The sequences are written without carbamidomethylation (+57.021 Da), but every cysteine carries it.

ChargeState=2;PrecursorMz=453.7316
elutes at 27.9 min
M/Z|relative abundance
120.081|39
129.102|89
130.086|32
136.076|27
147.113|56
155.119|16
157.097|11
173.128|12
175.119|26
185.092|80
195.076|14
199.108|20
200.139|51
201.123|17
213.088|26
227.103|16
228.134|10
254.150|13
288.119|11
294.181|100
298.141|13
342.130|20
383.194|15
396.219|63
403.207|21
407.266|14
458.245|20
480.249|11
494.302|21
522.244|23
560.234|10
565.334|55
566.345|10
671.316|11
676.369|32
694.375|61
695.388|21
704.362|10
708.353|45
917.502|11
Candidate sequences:
1. DPEASIFK | 99%
Mods: none; Formula: C41H63N9O14; Explained intensity: 69%; Bonds covered: 7 of 7; Observed mass: 905.449 Da; Order taken from the database: none
Explained peaks:
120.081	imm F
129.102	y1-H2O
130.086	y1-NH3
147.113	y1
173.128	int SI-CO
185.092	a2
195.076	b2-H2O
199.108	int PE-CO
201.123	int SI
213.088	b2
227.103	int PE
288.119	int EAS
294.181	y2
298.141	int PEA
342.130	b3
396.219	y7²⁺
407.266	y3
494.302	y4
565.334	y5
676.369	y6-H2O
694.375	y6

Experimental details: Protease used: trypsin. Instrument used: Q Exactive HF. Fragmentation used: HCD.